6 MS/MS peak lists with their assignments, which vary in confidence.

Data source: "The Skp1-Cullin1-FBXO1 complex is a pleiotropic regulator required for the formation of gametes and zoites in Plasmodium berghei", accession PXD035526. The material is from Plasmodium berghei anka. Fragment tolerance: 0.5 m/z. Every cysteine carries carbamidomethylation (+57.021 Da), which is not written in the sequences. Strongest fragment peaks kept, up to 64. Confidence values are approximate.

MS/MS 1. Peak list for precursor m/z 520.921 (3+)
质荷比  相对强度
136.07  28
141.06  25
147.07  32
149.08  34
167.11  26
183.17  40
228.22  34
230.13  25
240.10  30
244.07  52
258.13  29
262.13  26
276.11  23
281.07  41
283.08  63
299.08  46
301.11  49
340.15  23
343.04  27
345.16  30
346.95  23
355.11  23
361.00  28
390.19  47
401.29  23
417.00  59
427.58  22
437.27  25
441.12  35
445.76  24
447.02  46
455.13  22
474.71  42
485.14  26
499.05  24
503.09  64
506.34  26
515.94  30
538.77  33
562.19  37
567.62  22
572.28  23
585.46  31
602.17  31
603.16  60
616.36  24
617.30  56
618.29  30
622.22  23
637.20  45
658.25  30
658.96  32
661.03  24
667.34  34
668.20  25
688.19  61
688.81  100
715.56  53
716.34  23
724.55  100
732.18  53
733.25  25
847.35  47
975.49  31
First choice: INETQKDNN[+0.9840]INEK (tentative, 55%) / INETQKDN[+0.9840]NINEK (tentative, 45%)
Peak labels, taking the likeliest candidate: y12++ (724.55) | y4 (503.09) | y10++ (603.16) | y6 (732.18) | y3 (390.19) | y7 (847.35) | y11++ (667.34) | b2 (228.22) | y1 (147.07) | y8 (975.49) | y2-H2O (258.13) | y6 iso1 (733.25) | b3-NH3 (340.15) | y2 (276.11)

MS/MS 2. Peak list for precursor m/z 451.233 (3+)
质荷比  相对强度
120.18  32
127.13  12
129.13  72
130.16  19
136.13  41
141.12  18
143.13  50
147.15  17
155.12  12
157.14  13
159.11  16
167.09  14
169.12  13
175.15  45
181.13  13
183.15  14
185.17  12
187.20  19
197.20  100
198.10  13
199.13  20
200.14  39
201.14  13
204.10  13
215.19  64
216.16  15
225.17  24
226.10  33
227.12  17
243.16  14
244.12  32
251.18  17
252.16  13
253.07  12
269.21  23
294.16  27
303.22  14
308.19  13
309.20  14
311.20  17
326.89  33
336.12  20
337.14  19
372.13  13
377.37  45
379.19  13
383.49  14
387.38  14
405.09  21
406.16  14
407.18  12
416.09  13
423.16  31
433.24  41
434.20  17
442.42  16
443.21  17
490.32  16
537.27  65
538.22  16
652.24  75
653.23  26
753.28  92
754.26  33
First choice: EIENITN[+0.9840]SFKR (confident, 99%)
Molecular formula: C58H94N16O21 | Calculated mass: 1350.6779 Da
Peak labels: y6 (753.28) | y5 (652.24) | y4 (537.27) | a2 (215.19) | y6++ (377.37) | y1 (175.15) | y5++ (326.89) | y6 iso1 (754.26) | Imm-F (120.18) | y5 iso1 (653.23) | y4 iso1 (538.22) | b2 (243.16) | y2 (303.22) | b3 (372.13)

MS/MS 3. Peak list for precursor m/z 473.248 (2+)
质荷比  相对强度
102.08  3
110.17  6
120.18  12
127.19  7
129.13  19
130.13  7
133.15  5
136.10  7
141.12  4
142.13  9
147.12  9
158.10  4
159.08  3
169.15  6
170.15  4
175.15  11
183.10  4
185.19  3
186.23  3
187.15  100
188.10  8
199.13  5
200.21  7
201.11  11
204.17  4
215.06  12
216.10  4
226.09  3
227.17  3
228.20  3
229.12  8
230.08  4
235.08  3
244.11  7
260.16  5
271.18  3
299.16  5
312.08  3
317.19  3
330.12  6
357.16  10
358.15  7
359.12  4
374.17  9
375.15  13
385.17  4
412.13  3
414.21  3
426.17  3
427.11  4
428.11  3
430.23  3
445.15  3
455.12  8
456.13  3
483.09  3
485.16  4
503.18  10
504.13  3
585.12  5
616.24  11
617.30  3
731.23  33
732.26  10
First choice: VN[+0.9840]DIENLK (confident, 99%)
Molecular formula: C40H68N10O16 | Calculated mass: 944.4815 Da
Peak labels: a2 (187.15) | y6 (731.23) | y1-H2O (129.13) | b2 (215.06) | y5 (616.24) | y6 iso1 (732.26) | y4 (503.18) | y3-NH3 or y6-H2O++ (357.16) | y3 (374.17) | y1 (147.12) | b3 (330.12) | y2 (260.16) | y4-H2O (485.16) | b3-H2O (312.08) | y5 iso1 (617.30) | b4-NH3 (426.17) | y4 iso1 (504.13)

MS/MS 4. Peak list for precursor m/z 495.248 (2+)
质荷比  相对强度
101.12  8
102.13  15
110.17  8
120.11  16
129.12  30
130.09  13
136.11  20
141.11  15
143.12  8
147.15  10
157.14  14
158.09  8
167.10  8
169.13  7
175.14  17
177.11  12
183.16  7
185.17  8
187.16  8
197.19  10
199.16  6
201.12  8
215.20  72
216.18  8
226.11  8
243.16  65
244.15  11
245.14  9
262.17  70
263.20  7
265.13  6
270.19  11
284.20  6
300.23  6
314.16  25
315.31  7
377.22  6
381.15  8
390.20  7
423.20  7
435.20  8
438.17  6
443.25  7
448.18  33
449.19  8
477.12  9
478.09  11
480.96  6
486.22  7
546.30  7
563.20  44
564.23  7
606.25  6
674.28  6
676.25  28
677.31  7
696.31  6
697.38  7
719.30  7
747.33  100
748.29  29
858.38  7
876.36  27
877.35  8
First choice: QLANDSVN[+0.9840]K (fairly confident, 95%)
Molecular formula: C40H68N12O17 | Calculated mass: 988.4825 Da
Peak labels: y2 (262.17) | y5 (563.20) | y4 (448.18) | y1-H2O (129.12) | y7 (748.29) | y1 (147.15) | a1 (101.12) | y4 iso1 (449.19) | y5 iso1 (564.23) | precursor-H2O++ (486.22)

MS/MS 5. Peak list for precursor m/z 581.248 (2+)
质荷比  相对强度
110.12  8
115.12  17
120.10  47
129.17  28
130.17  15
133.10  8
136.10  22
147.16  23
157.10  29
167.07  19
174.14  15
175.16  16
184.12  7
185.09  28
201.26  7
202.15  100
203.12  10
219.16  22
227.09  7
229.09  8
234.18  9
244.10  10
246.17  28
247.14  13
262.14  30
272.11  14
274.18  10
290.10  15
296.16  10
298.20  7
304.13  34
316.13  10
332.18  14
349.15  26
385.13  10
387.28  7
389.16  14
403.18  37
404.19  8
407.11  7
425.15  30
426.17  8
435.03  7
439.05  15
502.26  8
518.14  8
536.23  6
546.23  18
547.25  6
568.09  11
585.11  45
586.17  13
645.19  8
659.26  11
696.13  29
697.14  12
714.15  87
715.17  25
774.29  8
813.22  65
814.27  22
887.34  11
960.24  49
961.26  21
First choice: SNFVECYDK (confident, 99%)
Molecular formula: C50H72N12O18S | Calculated mass: 1160.4808 Da
Peak labels: b2 (202.15) | y5 (714.15) | y6 (813.22) | y7 (960.24) | Imm-F (120.10) | y4 (585.11) | y3 (425.15) | y2 (262.14) | b2-NH3 (185.09) | b3 (349.15) | y5 iso1 (715.17) | y1 (147.16) | y6 iso1 (814.27) | Imm-Y (136.10) | y7 iso1 (961.26) | a2 (174.14) | b3-NH3 (332.18) | y4 iso1 (586.17) | y2-H2O (244.10) | y3 iso1 (426.17) | b2-H2O (184.12)

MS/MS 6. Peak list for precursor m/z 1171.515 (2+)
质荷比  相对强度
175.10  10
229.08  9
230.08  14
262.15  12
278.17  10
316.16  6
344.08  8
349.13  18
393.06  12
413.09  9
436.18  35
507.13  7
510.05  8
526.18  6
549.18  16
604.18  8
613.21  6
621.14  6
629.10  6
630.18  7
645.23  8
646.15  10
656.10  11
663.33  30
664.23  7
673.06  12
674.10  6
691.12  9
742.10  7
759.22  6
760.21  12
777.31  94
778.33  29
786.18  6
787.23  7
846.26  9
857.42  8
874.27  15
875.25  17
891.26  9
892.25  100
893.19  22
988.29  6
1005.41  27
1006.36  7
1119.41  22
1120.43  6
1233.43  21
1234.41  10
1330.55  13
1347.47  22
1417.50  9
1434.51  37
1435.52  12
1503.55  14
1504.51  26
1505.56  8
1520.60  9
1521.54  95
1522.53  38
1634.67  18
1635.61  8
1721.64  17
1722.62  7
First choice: YNDNNSISSNNNIN[+0.9840]NNLSSSR (tentative, 60%) / YNDNNSISSNNNINN[+0.9840]NLSSSR (doubtful, 30%) / YNDNNSISSNNNINNN[+0.9840]LSSSR (doubtful, 5%)
Peak labels, taking the likeliest candidate: y8 (892.25) | y14 (1521.54) | y7 (777.31) | y14 iso1 (1522.53) | y13 (1434.51) | y4 (436.18) | y6 (663.33) | y7 iso1 (778.33) | y9 (1005.41) | y14-NH3 (1504.51) | y10 (1119.41) | y12 (1347.47) | y8 iso1 (893.19) | y11 (1233.43) | y3 (349.13) | y15 (1634.67) | y8-NH3 (875.25) | y16 (1721.64) | y5 (549.18) | y8-H2O (874.27) | y14-H2O (1503.55) | y12-NH3 (1330.55) | b3 (393.06) | y7-NH3 (760.21) | y2 (262.15) | y13 iso1 (1435.52) | y11 iso1 (1234.41) | y1 (175.10) | b2 (278.17) | y6-NH3 (646.15) | b8-NH3 (891.26) | y13-NH3 (1417.50) | b6-NH3 (691.12) | b5-NH3 (604.18) | y14-NH3 iso1 (1505.56) | y15 iso1 (1635.61) | y6-H2O (645.23) | y16 iso1 (1722.62) | y9 iso1 (1006.36) | y6 iso1 (664.23) | b4 (507.13) | y7-H2O (759.22) | y10 iso1 (1120.43) | y9-NH3 (988.29) | b5 (621.14)